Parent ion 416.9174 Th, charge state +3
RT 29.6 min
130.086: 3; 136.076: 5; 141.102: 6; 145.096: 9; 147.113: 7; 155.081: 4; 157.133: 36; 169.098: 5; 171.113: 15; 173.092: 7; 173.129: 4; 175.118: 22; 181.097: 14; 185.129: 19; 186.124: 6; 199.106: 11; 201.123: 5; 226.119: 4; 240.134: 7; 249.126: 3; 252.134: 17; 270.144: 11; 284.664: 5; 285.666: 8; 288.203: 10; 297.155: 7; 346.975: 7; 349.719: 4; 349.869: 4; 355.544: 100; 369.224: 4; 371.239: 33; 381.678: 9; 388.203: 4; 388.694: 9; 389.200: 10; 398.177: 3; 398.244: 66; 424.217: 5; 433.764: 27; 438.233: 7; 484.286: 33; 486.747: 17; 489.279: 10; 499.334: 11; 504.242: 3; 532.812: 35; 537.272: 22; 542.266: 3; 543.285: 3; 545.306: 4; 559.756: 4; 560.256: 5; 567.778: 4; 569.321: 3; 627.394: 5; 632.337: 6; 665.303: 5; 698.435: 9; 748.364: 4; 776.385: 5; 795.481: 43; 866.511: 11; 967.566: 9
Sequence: LAPTAPAQKPVR - 99%
PTMs: none
Share of listed intensity explained: 74%
Observed mass: 1247.730 Da
Stretches of unproven order: L1-A2, P10-V11
Interpreted peaks: 175.12 (y1); 371.24 (y3); 186.12 (y3²⁺); 499.33 (y4); 627.39 (y5); 698.44 (y6); 349.72 (y6²⁺); 795.48 (y7); 398.24 (y7²⁺); 866.51 (y8); 433.76 (y8²⁺); 967.57 (y9); 484.29 (y9²⁺); 532.81 (y10²⁺); 355.54 (y10³⁺); 185.13 (b2); 157.13 (a2); 141.10 (int(AP-CO)); 145.10 (int(TA-CO)); 155.08 (int(TA-H2O)); 169.10 (int(AP)); 171.11 (int(PT-CO)); 173.09 (int(TA)); 181.10 (int(PT-H2O)); 199.11 (int(PT)); 240.13 (int(APA)); 252.13 (int(APT-H2O)); 270.14 (int(APT)); 297.16 (int(PAQ)); 438.23 (int(PTAPA))

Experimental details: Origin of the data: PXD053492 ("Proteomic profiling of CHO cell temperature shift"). Taxonomy: Cricetulus griseus. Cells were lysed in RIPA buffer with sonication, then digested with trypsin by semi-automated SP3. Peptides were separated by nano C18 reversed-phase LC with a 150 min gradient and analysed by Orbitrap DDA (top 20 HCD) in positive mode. Sample conditions: strain: CHO-K1 (monoclonal antibody producing); material: cells; medium: SFM-II; treatment: temperature shift to 31 °C. The digest was prepared with trypsin. Tandem mass spectra were obtained on Orbitrap Eclipse by means of HCD fragmentation.